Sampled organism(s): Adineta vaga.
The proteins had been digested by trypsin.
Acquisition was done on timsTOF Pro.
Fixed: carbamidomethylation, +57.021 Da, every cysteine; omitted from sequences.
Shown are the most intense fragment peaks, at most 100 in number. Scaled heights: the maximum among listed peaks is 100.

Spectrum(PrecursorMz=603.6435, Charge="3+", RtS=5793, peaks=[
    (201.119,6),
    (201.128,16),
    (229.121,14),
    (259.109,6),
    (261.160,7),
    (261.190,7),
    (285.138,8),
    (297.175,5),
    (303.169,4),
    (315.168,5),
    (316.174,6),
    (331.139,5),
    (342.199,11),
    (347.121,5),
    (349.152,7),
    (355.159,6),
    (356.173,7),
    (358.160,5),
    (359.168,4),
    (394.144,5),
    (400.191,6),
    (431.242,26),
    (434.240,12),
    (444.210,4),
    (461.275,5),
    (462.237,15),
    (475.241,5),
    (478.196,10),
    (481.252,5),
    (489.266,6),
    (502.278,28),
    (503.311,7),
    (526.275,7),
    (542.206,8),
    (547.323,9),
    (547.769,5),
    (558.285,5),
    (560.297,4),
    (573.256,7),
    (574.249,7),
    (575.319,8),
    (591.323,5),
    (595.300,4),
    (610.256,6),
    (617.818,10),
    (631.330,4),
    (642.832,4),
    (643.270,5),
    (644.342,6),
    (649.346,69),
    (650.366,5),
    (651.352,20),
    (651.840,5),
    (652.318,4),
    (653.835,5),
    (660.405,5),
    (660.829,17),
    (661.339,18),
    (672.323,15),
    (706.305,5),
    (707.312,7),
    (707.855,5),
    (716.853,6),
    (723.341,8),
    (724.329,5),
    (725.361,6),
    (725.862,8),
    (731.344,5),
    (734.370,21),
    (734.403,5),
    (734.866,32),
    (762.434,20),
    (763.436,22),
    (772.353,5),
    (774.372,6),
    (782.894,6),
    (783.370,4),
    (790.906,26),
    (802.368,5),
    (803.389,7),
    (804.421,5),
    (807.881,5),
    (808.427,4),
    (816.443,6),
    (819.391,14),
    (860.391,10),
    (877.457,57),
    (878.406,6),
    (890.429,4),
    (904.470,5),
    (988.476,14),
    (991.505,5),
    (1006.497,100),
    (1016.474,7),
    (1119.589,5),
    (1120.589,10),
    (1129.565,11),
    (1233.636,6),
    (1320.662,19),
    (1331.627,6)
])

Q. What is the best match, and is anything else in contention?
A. DLLFSNIEDIFAFHK [secure]

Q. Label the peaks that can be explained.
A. 229.121: b2 | 261.160: int(LF) | 315.168: int(SNI) | 331.139: int(FSN-H2O) | 342.199: b3 | 349.152: int(FSN) | 356.173: int(AFH) | 358.160: int(IED) | 431.242: y3 | 444.210: int(SNIE) | 461.275: a4 | 462.237: int(LFSN) | 489.266: b4 | 502.278: y4 | 558.285: b5-H2O | 560.297: y9++ | 649.346: y5 | 651.840: y11-H2O++ | 652.318: y11-NH3++ | 660.829: y11++ | 672.323: b6-H2O | 725.361: y12-H2O++ | 725.862: y12-NH3++ | 734.370: y12++ | 734.866: y12++ 13C | 762.434: y6 | 790.906: y13++ | 877.457: y7 | 988.476: y8-H2O | 1006.497: y8 | 1119.589: y9 | 1233.636: y10 | 1320.662: y11

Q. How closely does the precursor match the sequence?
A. The m/z calculates to 603.6454, so the error is -3.2 ppm.

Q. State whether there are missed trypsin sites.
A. No site was missed.

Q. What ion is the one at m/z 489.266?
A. The peak at m/z 489.266 belongs to b4, i.e. the first 4 residues (DLLF), charge 1+.